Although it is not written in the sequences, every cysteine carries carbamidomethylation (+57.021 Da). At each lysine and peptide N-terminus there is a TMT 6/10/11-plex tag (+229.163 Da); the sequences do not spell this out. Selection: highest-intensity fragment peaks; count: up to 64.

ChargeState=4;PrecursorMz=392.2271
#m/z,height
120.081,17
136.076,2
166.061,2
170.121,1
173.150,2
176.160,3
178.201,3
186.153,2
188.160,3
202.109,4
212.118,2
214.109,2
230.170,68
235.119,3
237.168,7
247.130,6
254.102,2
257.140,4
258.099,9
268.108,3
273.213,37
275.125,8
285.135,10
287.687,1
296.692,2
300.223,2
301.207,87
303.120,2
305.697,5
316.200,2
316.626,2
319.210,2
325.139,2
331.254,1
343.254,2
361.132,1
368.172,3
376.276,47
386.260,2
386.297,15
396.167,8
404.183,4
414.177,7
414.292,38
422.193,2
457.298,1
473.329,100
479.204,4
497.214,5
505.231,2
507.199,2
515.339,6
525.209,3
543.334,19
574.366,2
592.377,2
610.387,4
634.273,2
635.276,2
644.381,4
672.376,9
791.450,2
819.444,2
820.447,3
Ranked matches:
  ALEEFHHPK (99%)
Modified residues: only the fixed ones
Bonds covered: 8 of 8
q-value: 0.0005
From protein: Hydroxylysine kinase (Hykk, Q5U5V2)
Precursor neutral mass: 1564.879 Da
Fragment matches:
  376.276 y1
  473.329 y2
  237.168 y2 2+
  610.387 y3
  305.697 y3 2+
  301.207 b1
  414.292 b2
  543.334 b3
  672.376 b4
  819.444 b5
  592.377 y3-H2O
  273.213 a1
  386.297 a2
  515.339 a3
  644.381 a4
  791.450 a5
  235.119 internal-HP
  247.130 internal-HH-CO
  257.140 internal-FH-CO
  275.125 internal-HH
  285.135 internal-FH
  396.167 internal-EFH-H2O
  414.177 internal-EFH
  422.193 internal-FHH
  120.081 F immonium
  230.170 intact tag

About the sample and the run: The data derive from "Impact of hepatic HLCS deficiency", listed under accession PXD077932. The sample was prepared from Mus musculus. Sample details: run type: fraction series; material: liver; genotype: Hlcs floxed; time: 24 h fasted; tmt mix: eGFP-injected control and iCre-injected Hlcs liver knockout; fraction: 2. The digestion used trypsin. Acquisition details: instrument Orbitrap Fusion Lumos, fragmentation HCD.